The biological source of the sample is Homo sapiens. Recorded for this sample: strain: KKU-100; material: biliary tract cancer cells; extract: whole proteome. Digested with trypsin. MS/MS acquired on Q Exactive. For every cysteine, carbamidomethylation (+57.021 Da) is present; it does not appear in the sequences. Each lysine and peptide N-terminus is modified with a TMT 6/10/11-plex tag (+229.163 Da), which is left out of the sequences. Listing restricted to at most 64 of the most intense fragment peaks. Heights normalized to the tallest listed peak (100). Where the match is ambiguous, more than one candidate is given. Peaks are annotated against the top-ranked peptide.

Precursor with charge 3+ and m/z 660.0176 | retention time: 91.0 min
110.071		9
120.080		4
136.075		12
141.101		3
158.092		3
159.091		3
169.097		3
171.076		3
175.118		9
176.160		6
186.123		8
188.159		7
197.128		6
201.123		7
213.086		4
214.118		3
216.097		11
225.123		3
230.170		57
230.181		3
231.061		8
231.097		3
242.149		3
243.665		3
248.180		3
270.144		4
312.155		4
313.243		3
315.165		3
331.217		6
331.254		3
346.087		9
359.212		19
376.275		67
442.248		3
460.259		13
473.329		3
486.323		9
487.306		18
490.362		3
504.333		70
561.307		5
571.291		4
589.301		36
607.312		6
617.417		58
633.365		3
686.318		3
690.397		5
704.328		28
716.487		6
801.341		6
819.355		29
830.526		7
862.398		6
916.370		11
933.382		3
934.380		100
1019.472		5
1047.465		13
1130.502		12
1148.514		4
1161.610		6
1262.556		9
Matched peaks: 376.28 (y1 +K), 504.33 (y2 +Q), 617.42 (y3 +I), 716.49 (y4 +V), 830.53 (y5 +N), 359.21 (b1 +E), 460.26 (b2 +T), 589.30 (b3 +E), 704.33 (b4 +N(deam)), 819.36 (b5 +D), 934.38 (b6 +D), 1047.47 (b7 +L), 1148.51 (b8 +T), 1262.56 (b9 +N), 486.32 (y2-H2O), 487.31 (y2-NH3), 442.25 (b2-H2O), 571.29 (b3-H2O), 686.32 (b4-H2O), 801.34 (b5-H2O), 916.37 (b6-H2O), 1130.50 (b8-H2O), 331.22 (a1), 561.31 (a3), 1019.47 (a7), 186.12 (internal NV-CO), 213.09 (internal TE-H2O), 214.12 (internal NV), 216.10 (internal TN), 231.06 (internal N(deam)D), 231.10 (internal TE), 242.15 (internal IQ), 315.17 (internal TNV), 346.09 (internal N(deam)DD), 230.17 (whole tag)
Possible sequences: {"ETEN(deam)DDLTNVIQK": "high"}
Monoisotopic mass: 1977.0308 Da | Mass error: +0.1 ppm | Matched intensity: 83% | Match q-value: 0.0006 | Protein's organism: Homo sapiens